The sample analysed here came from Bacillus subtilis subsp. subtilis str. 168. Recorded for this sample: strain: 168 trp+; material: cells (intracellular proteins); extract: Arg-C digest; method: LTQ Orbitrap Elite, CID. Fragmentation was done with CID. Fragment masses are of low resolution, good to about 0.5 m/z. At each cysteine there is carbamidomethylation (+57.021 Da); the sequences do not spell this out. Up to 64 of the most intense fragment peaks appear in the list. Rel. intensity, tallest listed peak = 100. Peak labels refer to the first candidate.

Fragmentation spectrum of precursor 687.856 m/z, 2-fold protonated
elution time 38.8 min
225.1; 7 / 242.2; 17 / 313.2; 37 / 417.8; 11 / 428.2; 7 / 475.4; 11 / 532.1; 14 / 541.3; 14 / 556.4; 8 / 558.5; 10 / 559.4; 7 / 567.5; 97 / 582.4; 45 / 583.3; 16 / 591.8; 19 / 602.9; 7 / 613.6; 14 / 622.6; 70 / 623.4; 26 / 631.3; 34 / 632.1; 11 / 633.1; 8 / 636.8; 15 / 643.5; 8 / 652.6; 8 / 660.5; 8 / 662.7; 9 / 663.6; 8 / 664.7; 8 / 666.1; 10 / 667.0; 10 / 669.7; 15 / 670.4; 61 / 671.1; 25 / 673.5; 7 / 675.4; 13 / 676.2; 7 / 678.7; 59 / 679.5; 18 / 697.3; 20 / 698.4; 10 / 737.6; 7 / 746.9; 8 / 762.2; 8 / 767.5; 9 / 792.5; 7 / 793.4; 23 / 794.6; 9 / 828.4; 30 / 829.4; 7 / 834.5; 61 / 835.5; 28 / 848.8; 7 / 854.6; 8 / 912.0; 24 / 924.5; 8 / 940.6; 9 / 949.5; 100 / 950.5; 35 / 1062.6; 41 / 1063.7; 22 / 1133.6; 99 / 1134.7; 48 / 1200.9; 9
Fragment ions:
  225.1 b2-NH3
  242.2 b2
  313.2 b3
  417.8 y6++
  475.4 y7++
  532.1 y8++
  541.3 b5
  567.5 y9++
  582.4 y4
  583.3 y4 13C
  631.3 y10++
  678.7 precursor-H2O++
  697.3 y5
  698.4 y5 13C
  793.4 b7
  794.6 b7 13C
  834.5 y6
  835.5 y6 13C
  940.6 b8
  949.5 y7
  950.5 y7 13C
  1062.6 y8
  1063.7 y8 13C
  1133.6 y9
  1134.7 y9 13C
Best candidate: IQAIDHDFFLR
Match probability: 0.85
Competing matches: LQAIDHDFFIR - 0.05; IQAIDHDFFIR - 0.05
Modifications: none
Explained intensity: 61%
Cleavages seen: 8 of 10
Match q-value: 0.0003
Source protein: Uncharacterized N-acetyltransferase YvbK (yvbK, O32248)
Taxon: Bacillus subtilis
Order not shown by the fragments: F9-R11